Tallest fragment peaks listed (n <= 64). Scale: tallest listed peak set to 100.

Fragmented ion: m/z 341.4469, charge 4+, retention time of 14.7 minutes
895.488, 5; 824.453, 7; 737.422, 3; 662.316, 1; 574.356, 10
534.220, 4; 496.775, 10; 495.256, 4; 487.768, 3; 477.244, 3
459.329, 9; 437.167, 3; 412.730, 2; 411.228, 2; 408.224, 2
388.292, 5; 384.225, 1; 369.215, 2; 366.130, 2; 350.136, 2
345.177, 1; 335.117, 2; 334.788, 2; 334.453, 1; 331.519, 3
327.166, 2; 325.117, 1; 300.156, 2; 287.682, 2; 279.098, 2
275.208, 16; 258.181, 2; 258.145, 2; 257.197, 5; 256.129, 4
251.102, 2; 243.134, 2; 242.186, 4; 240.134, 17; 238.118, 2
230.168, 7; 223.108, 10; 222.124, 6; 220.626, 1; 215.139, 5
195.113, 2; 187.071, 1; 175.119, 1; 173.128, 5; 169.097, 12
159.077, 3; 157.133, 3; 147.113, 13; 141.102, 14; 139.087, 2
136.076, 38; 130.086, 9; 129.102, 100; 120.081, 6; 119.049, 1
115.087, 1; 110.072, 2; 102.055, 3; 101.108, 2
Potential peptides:
1. LEKPASYDAIKK	firm
Calculated mass: 1361.7555 Da | Precursor error: +2.2 ppm | Matched intensity: 70% | Bond coverage: 10 of 11 | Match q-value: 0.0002 | Measured neutral mass: 1361.758 Da
Fragment assignments: 147.11 = y1, 275.21 = y2, 388.29 = y3, 459.33 = y4, 230.17 = y4^2, 574.36 = y5, 287.68 = y5^2, 737.42 = y6, 369.22 = y6^2, 824.45 = y7, 412.73 = y7^2, 895.49 = y8, 496.78 = y9^2, 331.52 = y9^3, 243.13 = b2, 129.10 = y1-18, 130.09 = y1-17, 257.20 = y2-18, 258.18 = y2-17, 487.77 = y9-18^2, 215.14 = a2, 238.12 = int(PAS-18), 256.13 = int(PAS), 300.16 = int(DAI), 350.14 = int(YDA), 366.13 = int(SYD), 384.23 = int(KPAS), 437.17 = int(ASYD), 534.22 = int(PASYD), 101.11 = K immonium, 102.06 = E immonium, 136.08 = Y immonium

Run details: The sample is from Salmo salar. The sample: material: blood serum. Proteins were proteolysed with trypsin. Acquired on Q Exactive with HCD.